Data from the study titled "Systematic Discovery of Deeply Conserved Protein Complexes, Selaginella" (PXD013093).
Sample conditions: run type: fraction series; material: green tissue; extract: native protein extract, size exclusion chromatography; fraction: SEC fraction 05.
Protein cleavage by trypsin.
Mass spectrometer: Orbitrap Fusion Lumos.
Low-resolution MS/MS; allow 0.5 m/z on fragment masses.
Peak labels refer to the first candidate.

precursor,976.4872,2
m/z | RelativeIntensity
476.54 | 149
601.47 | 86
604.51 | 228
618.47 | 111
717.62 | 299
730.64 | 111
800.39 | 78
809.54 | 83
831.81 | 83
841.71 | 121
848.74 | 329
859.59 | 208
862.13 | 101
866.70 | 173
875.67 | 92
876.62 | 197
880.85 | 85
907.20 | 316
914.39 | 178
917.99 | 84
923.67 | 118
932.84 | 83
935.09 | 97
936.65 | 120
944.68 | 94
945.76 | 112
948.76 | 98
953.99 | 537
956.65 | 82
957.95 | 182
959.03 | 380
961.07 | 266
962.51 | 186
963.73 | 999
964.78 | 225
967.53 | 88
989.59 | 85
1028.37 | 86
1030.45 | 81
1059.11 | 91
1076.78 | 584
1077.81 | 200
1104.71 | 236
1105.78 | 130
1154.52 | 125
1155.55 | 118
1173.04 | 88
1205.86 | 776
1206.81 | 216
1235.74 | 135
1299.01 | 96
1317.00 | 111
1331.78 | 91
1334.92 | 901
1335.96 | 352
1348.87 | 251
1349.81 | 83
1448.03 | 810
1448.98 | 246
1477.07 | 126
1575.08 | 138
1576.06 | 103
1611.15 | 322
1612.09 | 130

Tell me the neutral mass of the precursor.
A neutral mass of 1950.960 Da follows from (m/z − 1.00728) × 2.

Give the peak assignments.
mz,ion
476.54,y4
604.51,y5
717.62,y6
848.74,y7
963.73,y8
1076.78,y9
1205.86,y10
1334.92,y11
1448.03,y12
1611.15,y13
841.71,y14²⁺
618.47,b6
876.62,b8
989.59,b9
1104.71,b10
1235.74,b11
1348.87,b12
1477.07,b13
601.47,b6-NH3
730.64,b7-NH3
859.59,b8-NH3
1331.78,b12-NH3
964.78,y8 isotope
1077.81,y9 isotope
1105.78,b10 isotope
1206.81,y10 isotope
1335.96,y11 isotope
1349.81,b12 isotope
1448.98,y12 isotope
1612.09,y13 isotope

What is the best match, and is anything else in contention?
* VGNAYLEEIDMLQEVTK (prob. 0.99)

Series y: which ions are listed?
y4, y5, y6, y7, y8, y9, y10, y11, y12, y13 and y14.

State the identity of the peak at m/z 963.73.
m/z 963.73: y8, the last 8 residues (DMLQEVTK), charge 1+.